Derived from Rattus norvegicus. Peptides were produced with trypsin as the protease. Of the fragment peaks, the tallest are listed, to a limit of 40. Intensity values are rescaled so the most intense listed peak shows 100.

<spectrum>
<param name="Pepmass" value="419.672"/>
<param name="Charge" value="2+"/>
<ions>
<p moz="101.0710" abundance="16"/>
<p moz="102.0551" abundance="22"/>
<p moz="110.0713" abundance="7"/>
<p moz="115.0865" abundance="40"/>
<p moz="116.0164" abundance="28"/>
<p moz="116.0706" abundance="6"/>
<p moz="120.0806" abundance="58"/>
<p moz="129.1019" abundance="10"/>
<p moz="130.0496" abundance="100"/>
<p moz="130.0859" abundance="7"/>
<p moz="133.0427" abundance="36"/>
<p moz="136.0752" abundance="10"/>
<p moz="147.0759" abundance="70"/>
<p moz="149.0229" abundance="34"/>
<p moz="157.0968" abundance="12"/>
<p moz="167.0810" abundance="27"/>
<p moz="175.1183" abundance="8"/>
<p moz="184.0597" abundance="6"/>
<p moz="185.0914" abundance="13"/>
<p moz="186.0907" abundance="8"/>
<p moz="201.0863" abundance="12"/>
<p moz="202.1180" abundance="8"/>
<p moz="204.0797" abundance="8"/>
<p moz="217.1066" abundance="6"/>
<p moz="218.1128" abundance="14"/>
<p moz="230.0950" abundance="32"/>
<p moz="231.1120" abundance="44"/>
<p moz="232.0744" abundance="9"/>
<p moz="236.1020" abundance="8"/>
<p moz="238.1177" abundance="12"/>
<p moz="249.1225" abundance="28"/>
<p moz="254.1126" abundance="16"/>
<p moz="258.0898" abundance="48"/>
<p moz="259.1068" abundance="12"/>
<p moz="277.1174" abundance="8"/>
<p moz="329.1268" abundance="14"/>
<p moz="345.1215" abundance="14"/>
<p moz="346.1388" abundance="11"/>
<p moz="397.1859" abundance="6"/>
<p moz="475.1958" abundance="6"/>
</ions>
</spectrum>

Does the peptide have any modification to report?
Yes, the peptide carries carbamidomethylation on C5.

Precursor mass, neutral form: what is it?
837.329 Da = 2 × (m/z − 1.00728).

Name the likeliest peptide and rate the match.
EFSPC[Carbamidomethyl]AQ - highly likely, 95%

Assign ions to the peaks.
imm. Q at 101.0710, a1 at 102.0551, imm. F at 120.0806, y1-17 at 130.0496, imm. C(cam) at 133.0427, y1 at 147.0759, int. SP-28 at 157.0968, int. SP-18 at 167.0810, int. SP at 185.0914, y2-17 at 201.0863, int. C[Carbamidomethyl]A-28 at 204.0797, y2 at 218.1128, int. PC[Carbamidomethyl]-28 at 230.0950, int. C[Carbamidomethyl]A at 232.0744, a2 at 249.1225, int. PC[Carbamidomethyl] at 258.0898, b2-18 at 259.1068, b2 at 277.1174, int. PC[Carbamidomethyl]A at 329.1268, int. SPC[Carbamidomethyl] at 345.1215, b3-18 at 346.1388, y4 at 475.1958

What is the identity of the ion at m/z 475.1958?
The peak at m/z 475.1958 is the ion y4, which here means the last 4 residues (PCAQ), charge 1+.

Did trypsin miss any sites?
No, none.

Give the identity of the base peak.
Identity of m/z 130.0496: y1-17 - the last residue (Q), charge 1+ after loss of ammonia.

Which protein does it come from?
Globin a4 (Hbb, A6I7B6), residues 122 to 128.